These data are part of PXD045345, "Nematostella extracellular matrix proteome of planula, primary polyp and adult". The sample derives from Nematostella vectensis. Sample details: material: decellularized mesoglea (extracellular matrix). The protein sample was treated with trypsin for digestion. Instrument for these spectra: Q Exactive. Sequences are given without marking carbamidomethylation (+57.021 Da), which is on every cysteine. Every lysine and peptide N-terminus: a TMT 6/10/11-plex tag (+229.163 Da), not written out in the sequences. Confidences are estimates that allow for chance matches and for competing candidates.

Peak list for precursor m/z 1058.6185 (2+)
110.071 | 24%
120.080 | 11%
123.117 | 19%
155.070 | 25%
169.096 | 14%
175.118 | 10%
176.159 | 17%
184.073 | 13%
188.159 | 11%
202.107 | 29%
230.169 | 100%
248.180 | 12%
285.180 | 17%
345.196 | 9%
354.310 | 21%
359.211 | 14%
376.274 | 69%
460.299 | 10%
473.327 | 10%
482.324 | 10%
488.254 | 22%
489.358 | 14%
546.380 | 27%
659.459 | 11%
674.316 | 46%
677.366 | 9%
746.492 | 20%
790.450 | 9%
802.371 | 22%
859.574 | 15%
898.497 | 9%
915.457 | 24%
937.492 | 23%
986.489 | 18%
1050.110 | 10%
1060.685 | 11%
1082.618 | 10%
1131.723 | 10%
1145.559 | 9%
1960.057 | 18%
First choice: EEADQLAASLLSLGIK, 99%
Formula: C88[13C]8H164N20[15N]2O30; Calculated mass: 2115.2193 Da; Mass error: +1.5 ppm; Bonds covered: 12 of 15; Organism: Nematostella vectensis; Residues the ladder does not order: A3-D4, A8-L10
Annotation: 230.169 is whole tag | 359.211 is b1 | 376.274 is y1 | 488.254 is b2 | 489.358 is y2 | 546.380 is y3 | 659.459 is y4 | 674.316 is b4 | 746.492 is y5 | 802.371 is b5 | 859.574 is y6 | 915.457 is b6 | 986.489 is b7 | 1050.110 is precursor-17^2